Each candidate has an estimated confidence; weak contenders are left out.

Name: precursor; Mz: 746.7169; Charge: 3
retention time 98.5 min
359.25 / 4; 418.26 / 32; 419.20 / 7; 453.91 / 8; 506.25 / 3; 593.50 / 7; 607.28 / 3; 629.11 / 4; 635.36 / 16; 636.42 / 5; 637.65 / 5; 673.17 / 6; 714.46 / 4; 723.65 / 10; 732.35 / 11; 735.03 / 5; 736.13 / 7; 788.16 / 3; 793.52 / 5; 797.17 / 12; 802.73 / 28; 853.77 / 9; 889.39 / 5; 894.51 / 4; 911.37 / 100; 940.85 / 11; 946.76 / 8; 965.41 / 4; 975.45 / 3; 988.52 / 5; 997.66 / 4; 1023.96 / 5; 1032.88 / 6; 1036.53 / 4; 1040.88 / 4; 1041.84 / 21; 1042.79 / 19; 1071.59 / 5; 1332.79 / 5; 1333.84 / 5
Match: (tmt)-EFEDRPQAAATFLDATAR
Match confidence: secure
Elemental formula: C95[13C]4H153N26[15N]O32
Calculated mass: 2237.1279 Da
Share of listed intensity explained: 76%
Cleavages seen: 13 of 17
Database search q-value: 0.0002
Protein: 97 kDa heat shock protein (PAPYR_1497, A0ABQ8UTH8)
Location: 788-805
Protein's organism: Paratrimastix pyriformis
Annotation: {"b1": 359.25, "y4": 418.26, "y4 isotope": 419.20, "b5++": 453.91, "b2": 506.25, "a3": 607.28, "b3": 635.36, "b3 isotope": 636.42, "b9++": 637.65, "b10++": 673.17, "b11-H2O++": 714.46, "b11++": 723.65, "b4-H2O": 732.35, "b12++": 797.17, "y15++": 802.73, "b13++": 853.77, "b5-NH3": 889.39, "y8": 894.51, "b14++": 911.37, "y17++": 940.85, "b15++": 946.76, "y9": 965.41, "b17++": 1032.88, "y10": 1036.53, "y13": 1332.79, "y13 isotope": 1333.84}

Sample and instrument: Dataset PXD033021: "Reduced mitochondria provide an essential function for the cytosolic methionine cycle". The biological material was derived from Paratrimastix pyriformis. Sample conditions: material: cells; tmt channels: differential centrifugation subcellular fractions (LOPIT). Proteins were subjected to digestion with trypsin. Instrument: Orbitrap Fusion; fragmentation: CID. Fragments were measured at unit resolution, so match them within 0.5 m/z.